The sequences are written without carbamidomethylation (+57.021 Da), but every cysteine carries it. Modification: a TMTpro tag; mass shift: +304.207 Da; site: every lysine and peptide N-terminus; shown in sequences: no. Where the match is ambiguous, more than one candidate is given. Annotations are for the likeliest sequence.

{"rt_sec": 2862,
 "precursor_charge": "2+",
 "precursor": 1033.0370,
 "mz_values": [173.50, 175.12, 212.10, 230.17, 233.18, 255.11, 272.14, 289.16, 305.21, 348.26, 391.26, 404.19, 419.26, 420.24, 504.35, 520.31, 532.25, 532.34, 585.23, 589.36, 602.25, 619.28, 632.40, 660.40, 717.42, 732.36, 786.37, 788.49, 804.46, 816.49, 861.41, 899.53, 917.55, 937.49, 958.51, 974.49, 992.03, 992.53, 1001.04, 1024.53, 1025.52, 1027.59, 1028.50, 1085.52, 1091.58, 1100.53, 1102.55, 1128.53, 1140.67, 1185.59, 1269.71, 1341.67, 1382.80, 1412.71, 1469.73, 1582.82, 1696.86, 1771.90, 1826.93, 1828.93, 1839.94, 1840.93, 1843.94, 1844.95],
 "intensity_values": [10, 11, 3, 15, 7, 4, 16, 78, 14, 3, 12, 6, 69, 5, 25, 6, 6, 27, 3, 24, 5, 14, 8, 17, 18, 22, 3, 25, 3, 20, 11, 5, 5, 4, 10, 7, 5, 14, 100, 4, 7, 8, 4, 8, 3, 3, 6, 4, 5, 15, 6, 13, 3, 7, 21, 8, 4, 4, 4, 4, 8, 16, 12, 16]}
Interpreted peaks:
m/z 175.12: y1
m/z 289.16: y2
m/z 404.19: y3
m/z 532.25: y4
m/z 619.28: y5
m/z 732.36: y6
m/z 861.41: y7
m/z 974.49: y8
m/z 1102.55: y9
m/z 419.26: b1
m/z 532.34: b2
m/z 589.36: b3
m/z 660.40: b4
m/z 717.42: b5
m/z 816.49: b6
m/z 1091.58: b8
m/z 272.14: y2-NH3
m/z 602.25: y5-NH3
m/z 1085.52: y9-NH3
m/z 1185.59: y10-CH4SO
m/z 1341.67: y12-CH4SO
m/z 1412.71: y13-CH4SO
m/z 1469.73: y14-CH4SO
m/z 1582.82: y15-CH4SO
m/z 899.53: b7-CH4SO
m/z 1027.59: b8-CH4SO
m/z 1140.67: b9-CH4SO
m/z 1269.71: b10-CH4SO
m/z 1382.80: b11-CH4SO
m/z 391.26: a1
m/z 504.35: a2
m/z 632.40: a4
m/z 788.49: a6
m/z 1001.04: precursor-CH4SO 2+
m/z 1024.53: precursor-NH3 2+
m/z 305.21: tag ion
Putative IDs:
1. NIGAGVM[Oxidation]QIEISQDNR | 99%
Modifications: oxidation on M7; Calculated mass: 2064.0594 Da; Matched intensity: 78%; Bond coverage: 15 of 15; Protein: Dmx-like 2 (Dmxl2, F1M3W5); Protein positions: 3012-3027; Taxon: Rattus norvegicus; Neutral mass: 2064.059 Da; Order not fixed by the main ion series: none

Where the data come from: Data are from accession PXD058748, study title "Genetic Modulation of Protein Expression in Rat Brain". This sample is of Rattus norvegicus origin. Experimental condition: material: whole brain. Proteolysis: trypsin. Instrument = Orbitrap Fusion; fragmentation = HCD.